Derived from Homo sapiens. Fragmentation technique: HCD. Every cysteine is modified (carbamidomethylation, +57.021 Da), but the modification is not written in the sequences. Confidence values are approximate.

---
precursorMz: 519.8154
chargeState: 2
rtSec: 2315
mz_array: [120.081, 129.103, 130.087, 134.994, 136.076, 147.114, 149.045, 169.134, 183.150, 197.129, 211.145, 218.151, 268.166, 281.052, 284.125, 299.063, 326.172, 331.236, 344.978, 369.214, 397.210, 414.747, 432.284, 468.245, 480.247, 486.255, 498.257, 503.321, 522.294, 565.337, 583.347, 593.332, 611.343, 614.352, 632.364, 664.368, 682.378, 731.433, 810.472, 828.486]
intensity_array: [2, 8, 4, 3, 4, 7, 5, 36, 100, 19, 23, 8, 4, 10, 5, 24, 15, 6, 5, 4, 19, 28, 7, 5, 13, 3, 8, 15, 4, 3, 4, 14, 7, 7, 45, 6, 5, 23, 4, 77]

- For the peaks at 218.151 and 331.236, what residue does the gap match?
  That is a gap of 113.085, so it matches leucine or isoleucine (L/I) (residue mass 113.084).

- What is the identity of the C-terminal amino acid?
  Lysine (K)

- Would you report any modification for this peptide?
  No modification to report.

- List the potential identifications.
  PLPVEATLAK
Confidence: 0.99
Alternatives: none found

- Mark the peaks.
  a2	183.150
y8	828.486
y6	632.364
internal-PV-CO	169.134
y8^2	414.747
y7	731.433
b2	211.145
internal-PVEA	397.210
internal-PV	197.129
internal-PVE	326.172
y5	503.321
internal-PVEAT	498.257
y1-H2O	129.103
y2	218.151
y6-H2O	614.352
y1	147.114
internal-PVEATL	611.343
y4	432.284
y3	331.236
y1-NH3	130.087
y8-H2O	810.472

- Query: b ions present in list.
  b2.

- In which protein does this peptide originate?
  Peptidylprolyl isomerase domain and WD repeat-containing protein 1 (PPWD1, Q96BP3), residues 53 to 62.

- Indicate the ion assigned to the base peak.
  That peak, m/z 183.150, is a2: the first 2 residues (PL), charge 1+, minus CO.